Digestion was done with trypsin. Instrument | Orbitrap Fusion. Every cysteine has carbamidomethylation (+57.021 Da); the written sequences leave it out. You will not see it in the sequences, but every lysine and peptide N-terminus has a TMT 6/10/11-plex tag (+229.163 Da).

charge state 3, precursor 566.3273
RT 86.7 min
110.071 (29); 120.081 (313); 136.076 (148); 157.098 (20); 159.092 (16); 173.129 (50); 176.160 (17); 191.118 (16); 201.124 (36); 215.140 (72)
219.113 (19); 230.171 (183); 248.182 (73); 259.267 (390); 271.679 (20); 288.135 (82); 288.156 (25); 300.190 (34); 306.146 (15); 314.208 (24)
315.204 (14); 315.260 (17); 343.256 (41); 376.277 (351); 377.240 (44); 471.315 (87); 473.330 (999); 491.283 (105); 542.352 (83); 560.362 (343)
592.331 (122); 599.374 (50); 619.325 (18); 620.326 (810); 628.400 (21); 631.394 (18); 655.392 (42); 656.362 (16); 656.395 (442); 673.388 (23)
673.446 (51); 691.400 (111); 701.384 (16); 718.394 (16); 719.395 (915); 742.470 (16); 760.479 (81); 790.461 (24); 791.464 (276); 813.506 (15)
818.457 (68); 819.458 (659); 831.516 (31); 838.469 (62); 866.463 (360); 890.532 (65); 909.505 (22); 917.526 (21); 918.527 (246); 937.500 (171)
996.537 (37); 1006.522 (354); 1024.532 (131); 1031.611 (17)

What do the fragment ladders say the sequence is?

A neutral mass of 1695.960 Da follows from the precursor at m/z 566.3273 with charge 3+.

Series: y; read from: C-terminus; start: water plus a proton (19.018):
y1 376.277: +357.259 = K(+229.16)
y2 473.330: +97.053 = P
y3 560.362: +87.032 = S
y4 673.446: +113.084 = L/I
y5 760.479: +87.033 = S
y6 831.516: +71.037 = A
Final y -> MH+: 865.45 = a gap, not read here

b series | from N-terminus | start H+ (1.007):
b1 377.240: +376.233 = F with the terminal +229.16
b2 491.283: +114.043 = N
b3 620.326: +129.043 = E
b4 719.395: +99.069 = V
b5 866.463: +147.068 = F
b6 937.500: +71.037 = A
b7 1024.532: +87.032 = S

The peptide assignment is FNEVFASLSPK, for which the calculated mass is 1695.960 Da. The steps do not tell L from I, so the letters chosen there are not shown by the ladders.

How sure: 0.99
Ions assigned: 376.277 is y1+ | 473.330 is y2+ | 560.362 is y3+ | 673.446 is y4+ | 760.479 is y5+ | 831.516 is y6+ | 377.240 is b1+ | 491.283 is b2+ | 620.326 is b3+ | 719.395 is b4+ | 866.463 is b5+ | 937.500 is b6+ | 1024.532 is b7+ | 542.352 is y3-H2O+ | 271.679 is y3-H2O++ | 742.470 is y5-H2O+ | 813.506 is y6-H2O+ | 701.384 is b4-H2O+ | 1006.522 is b7-H2O+ | 592.331 is a3+ | 691.400 is a4+ | 838.469 is a5+ | 909.505 is a6+ | 996.537 is a7+ | 173.129 is internal SL-CO | 191.118 is internal FA-CO | 201.124 is internal SL | 219.113 is internal FA | 288.135 is internal FAS-H2O | 288.156 is internal SLS | 306.146 is internal FAS | 120.081 is immonium F | 230.171 is cleaved tag